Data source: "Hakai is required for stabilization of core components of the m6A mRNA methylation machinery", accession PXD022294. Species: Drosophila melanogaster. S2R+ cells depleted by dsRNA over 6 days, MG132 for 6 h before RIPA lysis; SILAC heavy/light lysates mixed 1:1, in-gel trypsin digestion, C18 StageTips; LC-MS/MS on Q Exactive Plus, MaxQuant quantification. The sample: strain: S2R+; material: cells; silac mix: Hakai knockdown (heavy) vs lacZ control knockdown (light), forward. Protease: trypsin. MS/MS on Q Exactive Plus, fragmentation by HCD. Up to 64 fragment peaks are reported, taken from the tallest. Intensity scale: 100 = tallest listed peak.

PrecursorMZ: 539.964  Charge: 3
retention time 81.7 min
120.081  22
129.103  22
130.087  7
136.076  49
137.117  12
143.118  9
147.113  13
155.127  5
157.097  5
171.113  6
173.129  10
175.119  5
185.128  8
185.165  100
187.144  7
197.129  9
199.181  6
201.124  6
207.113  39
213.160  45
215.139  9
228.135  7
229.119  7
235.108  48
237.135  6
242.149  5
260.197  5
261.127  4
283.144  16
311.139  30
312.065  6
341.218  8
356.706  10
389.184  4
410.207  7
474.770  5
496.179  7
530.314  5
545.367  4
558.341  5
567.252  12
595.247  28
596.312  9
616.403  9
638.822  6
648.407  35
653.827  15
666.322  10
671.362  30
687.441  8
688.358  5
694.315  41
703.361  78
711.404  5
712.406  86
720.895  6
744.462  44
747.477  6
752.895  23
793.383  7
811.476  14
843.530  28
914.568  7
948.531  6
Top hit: IVVDNEHVPLIM[Oxidation]GR[Label:13C(6)15N(4)]
How sure: firm
Calculated mass: 1616.8584 Da; Explained intensity: 45%; Bond coverage: 10 of 13; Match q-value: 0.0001; Protein match: Tudor and KH domain-containing protein homolog (papi, Q9VQ91); Protein positions: 70-83; Species: Drosophila melanogaster; Precursor neutral mass: 1616.870 Da; Residues the ladder does not order: N5-E6, P9-I11
Peak assignments:
a2+	185.165
y6+	712.406
y12++	703.361
b2+	213.160
y6-CH4SO+	648.407
y12-CH4SO++	671.362
y13++	752.895
y11++	653.827
y7+	811.476
y6++	356.706
y10++	596.312
y1+	185.128
int DNEH	496.179
y13-CH4SO++	720.895
y7-CH4SO+	747.477
y8+	948.531
y2+	242.149
y8++	474.770
y3+	389.184